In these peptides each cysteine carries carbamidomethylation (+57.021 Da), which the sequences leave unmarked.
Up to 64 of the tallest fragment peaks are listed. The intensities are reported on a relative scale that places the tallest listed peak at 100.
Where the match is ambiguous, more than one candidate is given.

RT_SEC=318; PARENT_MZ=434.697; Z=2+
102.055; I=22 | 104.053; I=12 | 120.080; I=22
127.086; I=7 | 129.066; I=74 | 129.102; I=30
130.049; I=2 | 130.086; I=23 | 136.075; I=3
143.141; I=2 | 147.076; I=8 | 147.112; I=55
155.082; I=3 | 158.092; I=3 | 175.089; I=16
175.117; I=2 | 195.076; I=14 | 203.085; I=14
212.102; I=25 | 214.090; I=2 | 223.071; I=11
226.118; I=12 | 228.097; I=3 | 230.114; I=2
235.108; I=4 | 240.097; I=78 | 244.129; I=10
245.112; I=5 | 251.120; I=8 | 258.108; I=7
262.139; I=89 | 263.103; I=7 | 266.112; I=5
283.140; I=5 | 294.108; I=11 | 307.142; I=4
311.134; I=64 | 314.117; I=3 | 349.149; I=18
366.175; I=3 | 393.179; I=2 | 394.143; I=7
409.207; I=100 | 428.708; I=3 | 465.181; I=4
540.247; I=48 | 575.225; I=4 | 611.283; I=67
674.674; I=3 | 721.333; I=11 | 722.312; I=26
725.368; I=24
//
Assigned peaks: 147.112 y1; 262.139 y2; 409.207 y3; 540.247 y4; 611.283 y5; 258.108 b2; 129.102 y1-H2O; 130.086 y1-NH3; 244.129 y2-H2O; 245.112 y2-NH3; 721.333 y6-H2O; 722.312 y6-NH3; 240.097 b2-H2O; 311.134 b3-H2O; 102.055 a1; 230.114 a2; 175.089 internal AM-CO; 203.085 internal AM; 235.108 internal FD-CO; 263.103 internal FD; 394.143 internal MFD; 465.181 internal AMFD; 104.053 immonium M; 120.080 immonium F
Proposed peptides:
- EQAMFDK | almost certain
Elemental formula: C37H57N9O13S | Matched intensity: 73% | Cleavages seen: 5 of 6 | Precursor neutral mass: 867.379 Da

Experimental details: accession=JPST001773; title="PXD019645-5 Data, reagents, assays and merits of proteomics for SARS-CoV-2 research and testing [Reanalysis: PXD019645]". Protease: trypsin. The data come from Orbitrap Fusion Lumos.